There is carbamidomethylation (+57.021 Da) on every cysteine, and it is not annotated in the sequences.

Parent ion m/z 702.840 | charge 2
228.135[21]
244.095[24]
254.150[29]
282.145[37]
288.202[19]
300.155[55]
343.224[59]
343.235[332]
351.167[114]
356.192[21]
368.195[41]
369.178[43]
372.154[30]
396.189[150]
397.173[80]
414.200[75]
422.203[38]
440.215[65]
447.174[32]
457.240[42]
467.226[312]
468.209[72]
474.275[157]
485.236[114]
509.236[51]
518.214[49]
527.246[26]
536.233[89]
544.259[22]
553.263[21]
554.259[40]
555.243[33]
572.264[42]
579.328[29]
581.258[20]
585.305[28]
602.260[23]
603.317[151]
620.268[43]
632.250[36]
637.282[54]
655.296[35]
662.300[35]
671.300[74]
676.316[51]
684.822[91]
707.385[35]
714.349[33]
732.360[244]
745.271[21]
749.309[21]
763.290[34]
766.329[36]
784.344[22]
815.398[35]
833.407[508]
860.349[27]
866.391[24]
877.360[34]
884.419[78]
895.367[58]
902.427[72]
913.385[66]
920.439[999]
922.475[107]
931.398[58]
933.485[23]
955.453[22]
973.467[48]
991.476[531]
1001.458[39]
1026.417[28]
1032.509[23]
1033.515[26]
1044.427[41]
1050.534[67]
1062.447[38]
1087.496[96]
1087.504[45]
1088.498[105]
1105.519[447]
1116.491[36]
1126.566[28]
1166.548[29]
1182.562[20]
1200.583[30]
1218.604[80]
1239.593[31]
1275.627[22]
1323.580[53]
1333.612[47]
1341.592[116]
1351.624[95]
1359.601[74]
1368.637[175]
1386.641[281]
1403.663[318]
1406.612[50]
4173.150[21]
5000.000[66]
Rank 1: EGLNASTEEMPVK
ID confidence: 99%
Modifications: none
Formula: C58H97N15O23S
Monoisotopic mass: 1403.6602 Da
Matched intensity: 61%
Bonds covered: 10 of 12
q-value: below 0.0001
Neutral mass: 1403.665 Da
Stretches of unproven order: P11-K13
Ion assignments:
mz,ion
228.135,LN internal
282.145,b3-H2O
300.155,b3
343.235,y3
356.192,GLNA internal
396.189,b4-H2O
397.173,b4-NH3
414.200,b4
447.174,STEE internal
457.240,a5
467.226,b5-H2O
468.209,b5-NH3
474.275,y4
485.236,b5
544.259,y10-H2O(2+)
553.263,y10(2+)
554.259,b6-H2O
555.243,b6-NH3
572.264,b6
585.305,y5-H2O
603.317,y5
714.349,y6-H2O
732.360,y6
784.344,b8-H2O
815.398,y7-H2O
833.407,y7
902.427,y8-H2O
913.385,b9-H2O
920.439,y8
931.398,b9
973.467,y9-H2O
991.476,y9
1044.427,b10-H2O
1062.447,b10
1087.504,y10-H2O
1088.498,y10-NH3
1105.519,y10
1200.583,y11-H2O
1218.604,y11
1275.627,y12

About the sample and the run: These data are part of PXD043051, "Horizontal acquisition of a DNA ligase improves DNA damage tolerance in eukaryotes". The sample under study is from Adineta vaga. Sample conditions: material: whole animal soluble protein extract. The peptides come from proteins digested with trypsin. What were the spectra measured on? timsTOF Pro.